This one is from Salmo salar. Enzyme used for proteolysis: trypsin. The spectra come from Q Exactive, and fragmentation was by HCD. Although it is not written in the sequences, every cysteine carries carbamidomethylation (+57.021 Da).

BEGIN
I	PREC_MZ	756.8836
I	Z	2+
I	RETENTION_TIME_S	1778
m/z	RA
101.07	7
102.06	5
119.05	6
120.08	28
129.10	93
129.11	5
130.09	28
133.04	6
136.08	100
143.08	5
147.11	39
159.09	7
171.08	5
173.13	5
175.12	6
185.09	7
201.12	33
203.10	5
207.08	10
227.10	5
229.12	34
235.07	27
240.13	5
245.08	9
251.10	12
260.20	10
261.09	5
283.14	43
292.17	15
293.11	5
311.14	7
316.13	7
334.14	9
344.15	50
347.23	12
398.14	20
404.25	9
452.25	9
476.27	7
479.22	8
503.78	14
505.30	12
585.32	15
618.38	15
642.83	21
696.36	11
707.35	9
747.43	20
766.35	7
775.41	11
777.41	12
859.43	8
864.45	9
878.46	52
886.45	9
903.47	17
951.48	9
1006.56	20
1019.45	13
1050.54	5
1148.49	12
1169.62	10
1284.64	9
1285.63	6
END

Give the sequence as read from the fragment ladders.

Precursor at m/z 756.8836 and 2+, hence neutral mass 1511.753 Da.

y series, C-terminal end first, starting from the mass of water plus a proton (19.018):
y1 147.11: +128.09 = K
y2 260.20: +113.09 = L/I
y3 347.23: +87.03 = S
y4 404.25: +57.02 = G
y5 505.30: +101.05 = T
y6 618.38: +113.08 = L/I
y7 747.43: +129.05 = E
y8 878.46: +131.03 = M
y9 1006.56: +128.10 = K
y10 1169.62: +163.06 = Y
y11 1284.64: +115.02 = D
MH+ exceeds the last y ion by 228.12, corresponding to a gap that could be D + L/I, or E + V

Beginning at a proton (1.007), read the b ions from the N-terminus:
b2 229.12: +228.11 = a gap that could be D + L/I, or E + V, or M + P
b3 344.15: +115.03 = D
b 766.35: +422.20 = a stretch of undetermined residues

Combined: <gap 228.11>DYKMELTGSLK. These steps give only the mass of each gap. Leu and Ile weigh the same, so both are written L.

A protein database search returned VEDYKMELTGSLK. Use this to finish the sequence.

Gap 228.11 -> VE (228.111)
Calculated mass 1511.754 Da; observed 1511.753 Da.

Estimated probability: 99%
Fragment assignments: 102.06 Imm-E; 129.10 y1-H2O; 130.09 y1-NH3; 136.08 Imm-Y; 147.11 y1; 201.12 a2; 229.12 b2; 245.08 int(ED); 260.20 y2; 292.17 int(YK); 344.15 b3; 347.23 y3; 404.25 y4; 503.78 y9++; 505.30 y5; 585.32 y10++; 618.38 y6; 642.83 y11++; 707.35 y12++; 747.43 y7; 766.35 b6; 878.46 y8; 1006.56 y9; 1169.62 y10; 1284.64 y11